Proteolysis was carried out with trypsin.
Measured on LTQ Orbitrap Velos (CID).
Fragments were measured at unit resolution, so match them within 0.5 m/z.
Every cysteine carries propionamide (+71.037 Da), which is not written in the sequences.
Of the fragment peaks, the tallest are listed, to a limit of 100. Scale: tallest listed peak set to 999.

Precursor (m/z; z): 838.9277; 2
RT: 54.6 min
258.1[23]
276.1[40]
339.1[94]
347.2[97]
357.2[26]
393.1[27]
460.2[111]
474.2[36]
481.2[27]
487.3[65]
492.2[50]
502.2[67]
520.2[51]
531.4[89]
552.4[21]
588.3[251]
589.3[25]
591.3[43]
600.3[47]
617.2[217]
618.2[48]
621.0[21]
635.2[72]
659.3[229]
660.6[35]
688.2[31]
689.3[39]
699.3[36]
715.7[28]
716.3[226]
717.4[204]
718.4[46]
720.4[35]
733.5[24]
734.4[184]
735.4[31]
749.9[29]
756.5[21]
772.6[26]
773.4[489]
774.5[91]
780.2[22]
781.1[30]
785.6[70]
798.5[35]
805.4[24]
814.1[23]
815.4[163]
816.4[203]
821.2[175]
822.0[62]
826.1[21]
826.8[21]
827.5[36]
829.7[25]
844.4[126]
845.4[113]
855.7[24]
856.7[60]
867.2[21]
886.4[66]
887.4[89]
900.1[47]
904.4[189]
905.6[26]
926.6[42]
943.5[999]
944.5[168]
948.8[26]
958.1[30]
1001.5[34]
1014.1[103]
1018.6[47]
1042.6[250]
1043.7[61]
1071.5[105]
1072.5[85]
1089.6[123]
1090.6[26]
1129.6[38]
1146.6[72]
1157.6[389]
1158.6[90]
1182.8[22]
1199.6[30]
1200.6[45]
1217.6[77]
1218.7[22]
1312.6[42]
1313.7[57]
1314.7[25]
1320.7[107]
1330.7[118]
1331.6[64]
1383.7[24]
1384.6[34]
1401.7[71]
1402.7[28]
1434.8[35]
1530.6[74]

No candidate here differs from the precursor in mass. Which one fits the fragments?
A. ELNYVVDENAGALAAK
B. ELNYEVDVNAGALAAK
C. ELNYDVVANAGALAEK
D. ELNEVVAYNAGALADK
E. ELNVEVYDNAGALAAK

It is C, ELNYDVVANAGALAEK.

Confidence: 0.99
Identified fragments: 258.1 y2-H2O, 276.1 y2, 339.1 b3-H2O, 347.2 y3, 357.2 b3, 460.2 y4, 492.2 a4, 502.2 b4-H2O, 520.2 b4, 531.4 y5, 588.3 y6, 589.3 y6 iso1, 617.2 b5-H2O, 635.2 b5, 659.3 y7, 716.3 b6-H2O, 734.4 b6, 735.4 b6 iso1, 773.4 y8, 774.5 y8 iso1, 805.4 a7, 815.4 b7-H2O, 816.4 b7-NH3, 844.4 y9, 886.4 b8-H2O, 887.4 b8-NH3, 904.4 b8, 905.6 b8 iso1, 926.6 y10-NH3, 943.5 y10, 944.5 y10 iso1, 1001.5 b9-NH3, 1018.6 b9, 1042.6 y11, 1043.7 y11 iso1, 1071.5 b10-H2O, 1089.6 b10, 1090.6 b10 iso1, 1129.6 b11-NH3, 1146.6 b11, 1157.6 y12, 1158.6 y12 iso1, 1199.6 b12-H2O, 1217.6 b12, 1218.7 b12 iso1, 1312.6 b13-H2O, 1313.7 b13-NH3, 1314.7 b13-NH3 iso1, 1320.7 y13, 1330.7 b13, 1331.6 b13 iso1, 1383.7 b14-H2O, 1384.6 b14-NH3, 1401.7 b14, 1402.7 b14 iso1, 1434.8 y14, 1530.6 b15